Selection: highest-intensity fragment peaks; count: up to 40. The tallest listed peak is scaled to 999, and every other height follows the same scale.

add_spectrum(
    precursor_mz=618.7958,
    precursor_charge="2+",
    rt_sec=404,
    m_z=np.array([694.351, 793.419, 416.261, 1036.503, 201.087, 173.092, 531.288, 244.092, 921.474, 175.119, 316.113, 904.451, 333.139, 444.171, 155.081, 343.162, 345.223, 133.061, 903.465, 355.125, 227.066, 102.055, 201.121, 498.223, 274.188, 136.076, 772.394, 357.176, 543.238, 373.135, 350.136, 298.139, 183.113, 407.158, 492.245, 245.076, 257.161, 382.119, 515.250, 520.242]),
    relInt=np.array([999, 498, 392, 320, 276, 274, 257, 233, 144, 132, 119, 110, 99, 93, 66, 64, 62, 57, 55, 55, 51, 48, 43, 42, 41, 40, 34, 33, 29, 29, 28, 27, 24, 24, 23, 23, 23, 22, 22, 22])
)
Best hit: AEDQVYDAAVR
ID confidence: 99%
Calculated monoisotopic mass: 1235.5782 Da
Error: -1.0 ppm
Intensity explained: 90%
Measured neutral mass: 1235.577 Da
Matched peaks: 175.12 is y1; 274.19 is y2; 345.22 is y3; 416.26 is y4; 531.29 is y5; 694.35 is y6; 793.42 is y7; 921.47 is y8; 1036.50 is y9; 201.09 is b2; 316.11 is b3; 444.17 is b4; 543.24 is b5; 257.16 is y2-NH3; 903.47 is y8-H2O; 904.45 is y8-NH3; 173.09 is a2; 227.07 is internal-ED-H2O; 244.09 is internal-DQ; 245.08 is internal-ED; 343.16 is internal-DQV; 350.14 is internal-YDA; 355.13 is internal-EDQ-H2O; 357.18 is internal-DAAV; 373.14 is internal-EDQ; 102.06 is imm(E); 136.08 is imm(Y)

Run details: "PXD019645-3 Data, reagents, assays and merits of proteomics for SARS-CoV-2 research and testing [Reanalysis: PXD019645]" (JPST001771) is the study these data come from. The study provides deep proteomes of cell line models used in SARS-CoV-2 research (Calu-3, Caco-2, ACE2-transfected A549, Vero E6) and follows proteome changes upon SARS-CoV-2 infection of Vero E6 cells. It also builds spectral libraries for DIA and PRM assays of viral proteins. Experimental condition: material: cells. enzyme=trypsin. The instrument in this experiment was Orbitrap Fusion Lumos.